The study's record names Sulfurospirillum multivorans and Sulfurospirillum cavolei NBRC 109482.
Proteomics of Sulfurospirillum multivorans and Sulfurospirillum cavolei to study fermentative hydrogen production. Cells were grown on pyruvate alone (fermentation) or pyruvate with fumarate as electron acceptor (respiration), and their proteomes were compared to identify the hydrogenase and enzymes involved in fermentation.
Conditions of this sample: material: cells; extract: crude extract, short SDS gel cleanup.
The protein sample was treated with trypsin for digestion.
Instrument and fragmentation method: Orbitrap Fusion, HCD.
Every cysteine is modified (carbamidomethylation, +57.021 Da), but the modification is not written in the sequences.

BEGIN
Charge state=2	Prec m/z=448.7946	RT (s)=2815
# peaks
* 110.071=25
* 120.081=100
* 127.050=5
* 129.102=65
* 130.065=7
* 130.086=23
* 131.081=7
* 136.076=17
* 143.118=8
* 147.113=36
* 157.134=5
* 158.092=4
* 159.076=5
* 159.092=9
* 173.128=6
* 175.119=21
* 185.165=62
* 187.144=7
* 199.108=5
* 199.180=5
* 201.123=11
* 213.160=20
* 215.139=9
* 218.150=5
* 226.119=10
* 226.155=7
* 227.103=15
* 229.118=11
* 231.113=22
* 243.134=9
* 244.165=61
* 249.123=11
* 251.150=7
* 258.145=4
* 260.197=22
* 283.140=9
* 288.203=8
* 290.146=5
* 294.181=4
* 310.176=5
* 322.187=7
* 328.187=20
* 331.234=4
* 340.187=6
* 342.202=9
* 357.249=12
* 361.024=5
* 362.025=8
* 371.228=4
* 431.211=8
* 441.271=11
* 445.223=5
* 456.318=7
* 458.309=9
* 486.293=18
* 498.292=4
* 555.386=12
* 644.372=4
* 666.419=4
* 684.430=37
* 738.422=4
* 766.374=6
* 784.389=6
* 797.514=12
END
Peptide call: VLEVVLPK, 0.99
Formula: C43H77N9O11
Monoisotopic mass: 895.5743 Da
Precursor mass error: +0.4 ppm
Neutral mass: 895.575 Da
Termini: one end was not made by the enzyme
Order not fixed by the main ion series: none
Fragment assignments: 129.10 [y1-H2O]; 130.09 [y1-NH3]; 147.11 [y1]; 185.17 [a2]; 213.16 [b2]; 226.16 [y2-H2O]; 244.17 [y2]; 310.18 [internal EVV-H2O]; 328.19 [internal EVV]; 342.20 [b3]; 357.25 [y3]; 441.27 [b4]; 456.32 [y4]; 555.39 [y5]; 666.42 [y6-H2O]; 684.43 [y6]; 797.51 [y7]